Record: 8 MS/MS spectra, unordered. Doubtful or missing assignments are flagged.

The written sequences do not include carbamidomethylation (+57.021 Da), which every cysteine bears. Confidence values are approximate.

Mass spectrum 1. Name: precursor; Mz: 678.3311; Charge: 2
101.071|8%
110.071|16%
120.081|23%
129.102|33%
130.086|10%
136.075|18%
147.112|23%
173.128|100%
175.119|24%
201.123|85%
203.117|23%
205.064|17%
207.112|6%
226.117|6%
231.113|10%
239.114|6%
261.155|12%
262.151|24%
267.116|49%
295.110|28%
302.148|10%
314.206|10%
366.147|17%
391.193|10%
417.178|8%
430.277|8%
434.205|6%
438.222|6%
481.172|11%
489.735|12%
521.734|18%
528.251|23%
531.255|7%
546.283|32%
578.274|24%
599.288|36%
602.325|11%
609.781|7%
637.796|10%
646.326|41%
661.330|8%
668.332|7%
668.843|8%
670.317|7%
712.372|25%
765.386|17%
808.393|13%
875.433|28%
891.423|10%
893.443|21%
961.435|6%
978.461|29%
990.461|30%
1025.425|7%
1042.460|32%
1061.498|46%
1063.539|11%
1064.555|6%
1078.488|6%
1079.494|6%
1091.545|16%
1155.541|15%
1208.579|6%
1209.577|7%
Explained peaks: none
Proposed peptides: no confident match

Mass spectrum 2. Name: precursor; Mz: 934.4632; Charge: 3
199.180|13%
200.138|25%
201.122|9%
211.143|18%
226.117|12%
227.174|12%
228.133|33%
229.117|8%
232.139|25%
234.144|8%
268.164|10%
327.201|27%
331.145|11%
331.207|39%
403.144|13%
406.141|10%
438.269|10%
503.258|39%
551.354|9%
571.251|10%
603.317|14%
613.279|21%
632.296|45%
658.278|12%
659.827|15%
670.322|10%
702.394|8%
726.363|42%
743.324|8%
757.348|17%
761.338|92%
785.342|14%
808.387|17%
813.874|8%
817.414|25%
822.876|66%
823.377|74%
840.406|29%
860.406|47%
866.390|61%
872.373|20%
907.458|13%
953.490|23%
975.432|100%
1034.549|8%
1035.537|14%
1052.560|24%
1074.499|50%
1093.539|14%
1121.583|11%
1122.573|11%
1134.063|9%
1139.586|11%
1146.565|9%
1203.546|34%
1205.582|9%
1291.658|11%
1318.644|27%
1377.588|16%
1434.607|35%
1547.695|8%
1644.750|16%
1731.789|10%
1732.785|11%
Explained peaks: none
Proposed peptides: no peptide assigned

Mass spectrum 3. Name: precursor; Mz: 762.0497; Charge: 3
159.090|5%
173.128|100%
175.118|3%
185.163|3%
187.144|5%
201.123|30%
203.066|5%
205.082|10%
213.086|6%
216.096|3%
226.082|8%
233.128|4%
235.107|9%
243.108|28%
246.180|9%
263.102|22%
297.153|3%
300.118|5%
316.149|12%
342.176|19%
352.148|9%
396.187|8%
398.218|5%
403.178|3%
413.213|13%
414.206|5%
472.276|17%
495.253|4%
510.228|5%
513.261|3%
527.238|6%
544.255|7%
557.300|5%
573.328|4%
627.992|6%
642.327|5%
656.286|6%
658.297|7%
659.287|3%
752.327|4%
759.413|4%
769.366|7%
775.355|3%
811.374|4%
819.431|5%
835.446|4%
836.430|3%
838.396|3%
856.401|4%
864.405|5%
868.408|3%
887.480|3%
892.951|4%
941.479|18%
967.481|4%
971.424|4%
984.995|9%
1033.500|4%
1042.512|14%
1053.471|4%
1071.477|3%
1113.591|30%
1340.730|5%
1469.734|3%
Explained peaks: none
Proposed peptides: no confident match

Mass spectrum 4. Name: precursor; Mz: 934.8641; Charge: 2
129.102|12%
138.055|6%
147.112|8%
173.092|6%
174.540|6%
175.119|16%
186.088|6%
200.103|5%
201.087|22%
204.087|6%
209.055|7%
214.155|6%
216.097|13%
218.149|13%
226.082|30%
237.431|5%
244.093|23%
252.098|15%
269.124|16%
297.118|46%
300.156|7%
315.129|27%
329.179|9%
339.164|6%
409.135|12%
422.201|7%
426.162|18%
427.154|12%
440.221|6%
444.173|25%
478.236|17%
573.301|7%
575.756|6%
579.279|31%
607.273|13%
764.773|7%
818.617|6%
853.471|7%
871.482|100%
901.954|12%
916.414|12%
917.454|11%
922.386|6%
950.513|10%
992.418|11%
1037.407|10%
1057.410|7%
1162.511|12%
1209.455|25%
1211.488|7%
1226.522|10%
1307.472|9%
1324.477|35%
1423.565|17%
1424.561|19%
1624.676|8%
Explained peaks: none
Proposed peptides: no confident match

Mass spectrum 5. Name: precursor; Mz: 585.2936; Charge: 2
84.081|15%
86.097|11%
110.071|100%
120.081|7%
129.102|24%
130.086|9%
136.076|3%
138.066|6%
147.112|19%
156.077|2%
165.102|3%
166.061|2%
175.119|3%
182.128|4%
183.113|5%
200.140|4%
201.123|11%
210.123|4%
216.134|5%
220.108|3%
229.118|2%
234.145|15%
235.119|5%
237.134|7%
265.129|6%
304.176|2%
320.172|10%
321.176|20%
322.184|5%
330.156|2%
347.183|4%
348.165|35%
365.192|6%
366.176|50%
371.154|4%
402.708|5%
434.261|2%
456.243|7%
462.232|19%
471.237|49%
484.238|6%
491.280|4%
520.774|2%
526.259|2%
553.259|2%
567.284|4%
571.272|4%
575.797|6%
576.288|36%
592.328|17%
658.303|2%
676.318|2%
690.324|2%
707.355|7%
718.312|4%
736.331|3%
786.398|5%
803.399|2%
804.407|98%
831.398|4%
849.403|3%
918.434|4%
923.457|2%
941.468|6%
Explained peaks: none
Proposed peptides: none found

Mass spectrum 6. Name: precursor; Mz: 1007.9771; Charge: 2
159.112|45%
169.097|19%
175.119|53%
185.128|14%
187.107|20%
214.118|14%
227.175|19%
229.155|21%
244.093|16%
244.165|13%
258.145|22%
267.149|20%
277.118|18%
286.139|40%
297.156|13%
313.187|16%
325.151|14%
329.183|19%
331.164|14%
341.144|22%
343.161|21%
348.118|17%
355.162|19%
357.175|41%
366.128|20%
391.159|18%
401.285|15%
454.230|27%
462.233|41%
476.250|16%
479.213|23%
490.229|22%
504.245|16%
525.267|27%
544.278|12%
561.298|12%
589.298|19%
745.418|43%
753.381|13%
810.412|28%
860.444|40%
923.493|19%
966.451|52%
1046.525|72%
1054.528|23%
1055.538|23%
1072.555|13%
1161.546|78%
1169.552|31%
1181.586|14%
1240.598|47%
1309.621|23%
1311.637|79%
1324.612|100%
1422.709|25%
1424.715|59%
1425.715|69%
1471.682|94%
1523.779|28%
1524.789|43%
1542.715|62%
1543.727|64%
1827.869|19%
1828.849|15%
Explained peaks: none
Proposed peptides: none found

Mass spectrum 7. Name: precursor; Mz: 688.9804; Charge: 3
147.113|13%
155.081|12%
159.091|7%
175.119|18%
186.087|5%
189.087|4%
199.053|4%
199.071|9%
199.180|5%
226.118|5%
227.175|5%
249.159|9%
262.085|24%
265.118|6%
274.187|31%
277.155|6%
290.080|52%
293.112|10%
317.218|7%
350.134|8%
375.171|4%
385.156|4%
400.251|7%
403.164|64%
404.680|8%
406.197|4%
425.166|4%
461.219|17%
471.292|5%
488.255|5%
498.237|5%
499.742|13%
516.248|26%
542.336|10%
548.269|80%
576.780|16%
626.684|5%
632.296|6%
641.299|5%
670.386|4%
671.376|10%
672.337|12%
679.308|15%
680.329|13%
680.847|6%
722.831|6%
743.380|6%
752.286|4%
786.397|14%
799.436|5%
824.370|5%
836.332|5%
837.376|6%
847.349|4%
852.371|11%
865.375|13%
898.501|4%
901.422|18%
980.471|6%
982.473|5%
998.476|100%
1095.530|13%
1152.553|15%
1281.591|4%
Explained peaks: none
Proposed peptides: unidentified

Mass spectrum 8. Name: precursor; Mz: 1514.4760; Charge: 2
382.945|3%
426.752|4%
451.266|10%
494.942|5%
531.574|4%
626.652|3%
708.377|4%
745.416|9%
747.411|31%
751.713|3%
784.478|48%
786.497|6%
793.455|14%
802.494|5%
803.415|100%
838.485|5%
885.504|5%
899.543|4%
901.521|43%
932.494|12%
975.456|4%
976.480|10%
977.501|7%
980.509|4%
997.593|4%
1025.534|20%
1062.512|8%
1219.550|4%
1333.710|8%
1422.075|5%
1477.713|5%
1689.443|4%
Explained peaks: none
Proposed peptides: none found

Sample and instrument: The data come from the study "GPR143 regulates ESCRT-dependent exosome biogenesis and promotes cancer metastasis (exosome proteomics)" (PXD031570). Sample origin: Homo sapiens. Data acquired on Q Exactive.